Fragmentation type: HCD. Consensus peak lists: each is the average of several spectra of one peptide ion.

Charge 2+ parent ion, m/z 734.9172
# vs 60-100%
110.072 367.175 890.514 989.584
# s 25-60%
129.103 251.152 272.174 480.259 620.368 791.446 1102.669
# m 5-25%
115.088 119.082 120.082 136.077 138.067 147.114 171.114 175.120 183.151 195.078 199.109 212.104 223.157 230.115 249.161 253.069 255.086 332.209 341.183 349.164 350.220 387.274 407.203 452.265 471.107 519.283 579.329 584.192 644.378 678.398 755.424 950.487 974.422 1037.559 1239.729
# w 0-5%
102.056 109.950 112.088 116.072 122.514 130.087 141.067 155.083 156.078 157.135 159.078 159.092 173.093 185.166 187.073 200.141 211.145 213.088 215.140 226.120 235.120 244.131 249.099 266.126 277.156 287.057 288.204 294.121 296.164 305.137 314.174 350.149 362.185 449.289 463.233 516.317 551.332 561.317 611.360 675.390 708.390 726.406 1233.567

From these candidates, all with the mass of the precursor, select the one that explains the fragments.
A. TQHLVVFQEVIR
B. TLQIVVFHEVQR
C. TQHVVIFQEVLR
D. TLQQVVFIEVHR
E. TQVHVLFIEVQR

The answer is A, TQHLVVFQEVIR. For the b and y ions, the match counts are 16 for A, 2 for B, 12 for C, 2 for D and 7 for E.

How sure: high, 99%
Peak identities:
175.120,y1
288.204,y2
387.274,y3
516.317,y4
644.378,y5
791.446,y6
890.514,y7
989.584,y8
1102.669,y9
1239.729,y10
620.368,y10^2+
230.115,b2
367.175,b3
480.259,b4
579.329,b5
678.398,b6
611.360,y10-H2O^2+
675.390,y11-H2O^2+
212.104,b2-H2O
213.088,b2-NH3
349.164,b3-H2O
350.149,b3-NH3
463.233,b4-NH3
561.317,b5-H2O
452.265,a4
551.332,a5
726.406,precursor-NH3^2+
223.157,HL-CO internal
251.152,HL internal
266.126,QH internal
350.220,HLV internal
449.289,HLVV internal
102.056,E immonium
110.072,H immonium
112.088,R-NH3 immonium
120.082,F immonium